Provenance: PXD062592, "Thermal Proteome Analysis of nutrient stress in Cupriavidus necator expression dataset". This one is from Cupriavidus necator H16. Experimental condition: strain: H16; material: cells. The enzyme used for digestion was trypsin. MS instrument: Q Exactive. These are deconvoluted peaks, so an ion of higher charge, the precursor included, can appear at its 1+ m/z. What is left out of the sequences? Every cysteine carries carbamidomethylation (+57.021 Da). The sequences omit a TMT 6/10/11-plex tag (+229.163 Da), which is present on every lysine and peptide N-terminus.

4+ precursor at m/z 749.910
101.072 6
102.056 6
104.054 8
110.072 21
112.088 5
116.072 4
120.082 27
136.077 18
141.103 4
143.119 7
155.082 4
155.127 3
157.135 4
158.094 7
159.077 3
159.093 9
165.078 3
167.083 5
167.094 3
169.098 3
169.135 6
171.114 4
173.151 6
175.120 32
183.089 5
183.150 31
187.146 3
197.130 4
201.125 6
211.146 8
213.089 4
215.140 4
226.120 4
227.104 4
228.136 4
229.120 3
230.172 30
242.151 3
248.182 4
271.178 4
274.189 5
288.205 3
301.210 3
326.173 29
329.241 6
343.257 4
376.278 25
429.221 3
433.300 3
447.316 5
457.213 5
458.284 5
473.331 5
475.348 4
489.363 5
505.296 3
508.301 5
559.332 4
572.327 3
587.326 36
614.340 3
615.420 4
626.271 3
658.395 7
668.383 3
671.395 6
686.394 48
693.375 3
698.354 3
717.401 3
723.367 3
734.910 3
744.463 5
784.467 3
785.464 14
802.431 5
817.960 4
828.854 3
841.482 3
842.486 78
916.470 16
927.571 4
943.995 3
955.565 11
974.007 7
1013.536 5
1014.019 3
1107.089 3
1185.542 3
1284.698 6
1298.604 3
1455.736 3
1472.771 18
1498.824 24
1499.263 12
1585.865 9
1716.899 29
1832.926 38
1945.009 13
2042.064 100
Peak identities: 175.120 = y1 +R, 288.205 = y2 +L, 615.420 = y5 +TIL, 744.463 = y6 +E, 508.301 = y8(2+) +RD, 614.340 = y10(2+) +PD, 1284.698 = y11 +G, 693.375 = y12(2+) +T, 1472.771 = y13 +S, 1585.865 = y14 +I, 1716.899 = y15 +M, 916.470 = y16(2+) +D, 1945.009 = y17 +I, 2042.064 = y18 +P, 329.241 = b1 +V, 458.284 = b2 +E, 587.326 = b3 +E, 686.394 = b4 +V, 785.464 = b5 +V, 842.486 = b6 +G, 955.565 = b7 +I, 158.094 = y1-17, 271.178 = y2-17, 841.482 = y7-18, 1455.736 = y13-17, 668.383 = b4-18, 559.332 = a3, 927.571 = a7, 1498.824 = parent(2+), 143.119 = internal GI-28, 155.082 = internal GP, 159.077 = internal TG, 171.114 = internal GI, 183.150 = internal IP-28, 187.146 = internal TI-28, 197.130 = internal TI-18, 201.125 = internal IS, 211.146 = internal IP, 213.089 = internal PD, 215.140 = internal TI, 229.120 = internal EV, 326.173 = internal PID, 457.213 = internal PIDM, 102.056 = imm. E, 104.054 = imm. M, 112.088 = imm. R-17, 230.172 = whole tag
Suggested sequence: VEEVVGIPIDMISTGPDRDETILLR
Certainty: near certain, 99%
Modifications: only the fixed ones | Monoisotopic mass: 2995.6103 Da | Explained intensity: 67% | Organism: Cupriavidus necator | Measured neutral mass: 2995.611 Da | Residues whose order the peaks leave open: P16-D17, R18-D19, T21-L23